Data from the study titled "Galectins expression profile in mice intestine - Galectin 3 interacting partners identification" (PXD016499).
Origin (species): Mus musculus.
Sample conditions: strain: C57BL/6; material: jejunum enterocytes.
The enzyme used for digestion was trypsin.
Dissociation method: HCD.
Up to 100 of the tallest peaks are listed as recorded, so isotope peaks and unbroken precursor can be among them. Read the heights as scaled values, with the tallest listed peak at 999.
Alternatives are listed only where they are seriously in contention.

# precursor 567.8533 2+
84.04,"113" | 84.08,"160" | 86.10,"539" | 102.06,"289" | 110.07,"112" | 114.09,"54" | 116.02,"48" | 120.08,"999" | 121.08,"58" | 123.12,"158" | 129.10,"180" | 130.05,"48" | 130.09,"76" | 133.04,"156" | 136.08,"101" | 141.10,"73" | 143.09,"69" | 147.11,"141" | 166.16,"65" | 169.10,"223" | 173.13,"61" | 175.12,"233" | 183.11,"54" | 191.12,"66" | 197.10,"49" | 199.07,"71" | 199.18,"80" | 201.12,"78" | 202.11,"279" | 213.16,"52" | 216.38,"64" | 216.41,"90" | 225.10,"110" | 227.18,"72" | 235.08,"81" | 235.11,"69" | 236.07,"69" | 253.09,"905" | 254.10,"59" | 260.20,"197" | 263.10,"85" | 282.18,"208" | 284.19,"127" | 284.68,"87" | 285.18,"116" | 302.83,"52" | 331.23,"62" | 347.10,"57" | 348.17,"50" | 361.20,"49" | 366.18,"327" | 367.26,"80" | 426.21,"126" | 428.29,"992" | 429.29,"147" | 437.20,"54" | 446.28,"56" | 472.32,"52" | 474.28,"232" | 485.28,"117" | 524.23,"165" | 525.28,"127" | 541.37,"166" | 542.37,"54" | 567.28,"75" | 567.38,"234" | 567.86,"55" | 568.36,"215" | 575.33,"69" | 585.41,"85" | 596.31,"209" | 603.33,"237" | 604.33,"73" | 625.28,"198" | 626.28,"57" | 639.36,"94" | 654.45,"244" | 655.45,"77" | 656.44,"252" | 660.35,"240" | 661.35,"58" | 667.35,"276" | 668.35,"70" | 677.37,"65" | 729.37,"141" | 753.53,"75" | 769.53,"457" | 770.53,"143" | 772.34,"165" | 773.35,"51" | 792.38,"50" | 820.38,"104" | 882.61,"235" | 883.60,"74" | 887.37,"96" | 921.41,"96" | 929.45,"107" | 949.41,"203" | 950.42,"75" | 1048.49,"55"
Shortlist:
* DHILAILALR (confidence 99%)
PTMs: none
Chemical formula: C52H91N15O13
Theoretical neutral mass: 1133.6921 Da
Mass error: -0.0 ppm
Bonds covered: 6 of 9
Source protein: Exocyst complex component 3-like protein 4 (Exoc3l4, Q6DIA2)
Location: 663-672
Organism: Mus musculus
Order taken from the database: D1-H2, L7-L9
Identified fragments: immonium L/I 86.10 | immonium H 110.07 | y1 175.12 | a2 225.10 | b2-H2O 235.08 | b2 253.09 | b2 isotope 254.10 | b3-H2O 348.17 | b3 366.18 | y4 472.32 | parent++ 567.86 | y5 585.41 | y6 656.44 | y7 769.53 | y7 isotope 770.53 | y8 882.61 | y8 isotope 883.60
Likely interfering peptide: RFGLEGC(+57.02)EVLIPALK, charge 3, m/z 567.98; its peaks: y1 147.11 | y2 260.20 | y3 331.23 | b3 361.20 | y4 428.29 | b4 474.28 | y5 541.37 | b5 603.33 | y6 654.45 | b6 660.35 | y7 753.53 | b7 820.38 | b8 949.41 | b9 1048.49